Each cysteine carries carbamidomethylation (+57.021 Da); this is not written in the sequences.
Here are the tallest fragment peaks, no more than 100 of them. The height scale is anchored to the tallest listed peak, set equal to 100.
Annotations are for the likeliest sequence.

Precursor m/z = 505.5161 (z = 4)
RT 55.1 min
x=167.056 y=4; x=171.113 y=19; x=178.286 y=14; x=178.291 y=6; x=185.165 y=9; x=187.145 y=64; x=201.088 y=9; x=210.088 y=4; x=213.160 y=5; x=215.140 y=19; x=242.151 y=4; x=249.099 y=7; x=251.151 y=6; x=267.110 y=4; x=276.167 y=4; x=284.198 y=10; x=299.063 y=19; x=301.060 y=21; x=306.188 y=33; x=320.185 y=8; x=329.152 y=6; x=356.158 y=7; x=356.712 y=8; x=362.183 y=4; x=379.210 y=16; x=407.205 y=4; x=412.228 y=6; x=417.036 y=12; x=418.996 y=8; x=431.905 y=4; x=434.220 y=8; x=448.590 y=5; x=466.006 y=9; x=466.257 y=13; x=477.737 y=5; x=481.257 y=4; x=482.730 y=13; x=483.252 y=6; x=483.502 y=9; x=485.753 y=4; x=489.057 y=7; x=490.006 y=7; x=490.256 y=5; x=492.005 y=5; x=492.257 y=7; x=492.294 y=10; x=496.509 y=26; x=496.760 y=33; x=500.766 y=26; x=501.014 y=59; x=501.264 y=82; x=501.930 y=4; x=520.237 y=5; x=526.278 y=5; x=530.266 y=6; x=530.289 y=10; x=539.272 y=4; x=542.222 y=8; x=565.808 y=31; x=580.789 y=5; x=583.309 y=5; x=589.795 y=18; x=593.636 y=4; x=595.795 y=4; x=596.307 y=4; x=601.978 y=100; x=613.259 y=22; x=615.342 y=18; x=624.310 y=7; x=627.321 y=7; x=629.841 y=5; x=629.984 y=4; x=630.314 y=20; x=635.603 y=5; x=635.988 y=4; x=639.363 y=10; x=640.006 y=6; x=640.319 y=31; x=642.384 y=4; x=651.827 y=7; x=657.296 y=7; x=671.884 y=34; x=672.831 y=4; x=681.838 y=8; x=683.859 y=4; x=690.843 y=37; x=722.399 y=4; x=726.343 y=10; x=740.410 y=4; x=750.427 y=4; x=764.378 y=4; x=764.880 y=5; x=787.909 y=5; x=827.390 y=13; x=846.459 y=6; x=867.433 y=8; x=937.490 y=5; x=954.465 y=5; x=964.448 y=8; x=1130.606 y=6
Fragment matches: 356.158 y3, 542.222 y5, 613.259 y6, 726.343 y7, 827.390 y8, 964.448 y9, 482.730 y9^2+, 539.272 y10^2+, 589.795 y11^2+, 640.319 y12^2+, 690.843 y13^2+, 764.378 y14^2+, 635.988 y17^3+, 242.151 b2, 379.210 b3, 492.294 b4, 639.363 b5, 320.185 b5^2+, 740.410 b6, 431.905 b11^3+, 201.088 y2-H2O, 530.266 y10-H2O^2+, 580.789 y11-H2O^2+, 681.838 y13-H2O^2+, 362.183 b3-NH3, 722.399 b6-H2O, 412.228 b7-H2O^2+, 501.014 prec-H2O^4+, 526.278 internal QHLF, 501.264 prec-H2O^4+ isotope, 764.880 y14^2+ isotope
Proposed peptide: LQHLFTTTLHTLAGEHEA
Confidence: 99%
Modifications: none; Calculated mass: 2018.0221 Da; Precursor error: +6.5 ppm; Share of listed intensity explained: 35%; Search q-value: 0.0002; Protein: Nuclease SbcCD subunit D (sbcD, P0AG77); Position in protein: 383-400; Protein's organism: Escherichia coli; Measured neutral mass: 2018.035 Da
Probably mixed in: TLTQAHLWLSPLHDETR/4 at m/z 505.27, with 215.140 b2, 276.167 y2, 520.237 y4, 657.296 y5, 867.433 y7, 954.465 y8

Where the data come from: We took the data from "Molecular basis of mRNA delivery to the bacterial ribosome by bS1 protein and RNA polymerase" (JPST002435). The origin of the sample is Escherichia coli. Experimental condition: fraction: peptide SEC fraction 9. Proteins were subjected to digestion with trypsin. Fragmentation by HCD; spectra measured on Orbitrap Fusion Lumos.